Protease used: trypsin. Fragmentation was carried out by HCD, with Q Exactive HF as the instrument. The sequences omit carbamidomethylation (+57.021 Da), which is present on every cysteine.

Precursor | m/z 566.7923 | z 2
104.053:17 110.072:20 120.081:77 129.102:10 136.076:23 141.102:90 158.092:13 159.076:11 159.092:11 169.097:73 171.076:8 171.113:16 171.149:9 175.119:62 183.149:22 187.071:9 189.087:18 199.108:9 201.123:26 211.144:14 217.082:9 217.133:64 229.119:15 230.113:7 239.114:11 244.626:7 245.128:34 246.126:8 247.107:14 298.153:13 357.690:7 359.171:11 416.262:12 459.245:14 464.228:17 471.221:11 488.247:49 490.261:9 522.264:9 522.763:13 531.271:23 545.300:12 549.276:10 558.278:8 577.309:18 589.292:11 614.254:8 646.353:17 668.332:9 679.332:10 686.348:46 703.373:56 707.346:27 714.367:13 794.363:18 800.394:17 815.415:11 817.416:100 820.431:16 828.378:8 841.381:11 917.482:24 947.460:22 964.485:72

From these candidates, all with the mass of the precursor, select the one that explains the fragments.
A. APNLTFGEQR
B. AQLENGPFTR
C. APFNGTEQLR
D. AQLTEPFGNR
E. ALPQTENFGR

Candidate C. The matched b and y ions number 4 for A, 3 for B, 9 for C, 2 for D and 2 for E.

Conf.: 0.99
What each peak is: 120.081 imm. F, 141.102 a2, 158.092 y1-NH3, 159.076 GT internal, 169.097 b2, 175.119 y1, 217.133 PF-CO internal, 245.128 PF internal, 298.153 b3-H2O, 359.171 PFN internal, 416.262 y3, 522.264 y9-H2O^2, 522.763 y9-NH3^2, 531.271 y9^2, 545.300 y4, 558.278 precursor-NH3^2, 646.353 y5, 686.348 y6-NH3, 703.373 y6, 800.394 y7-NH3, 817.416 y7, 947.460 y8-NH3, 964.485 y8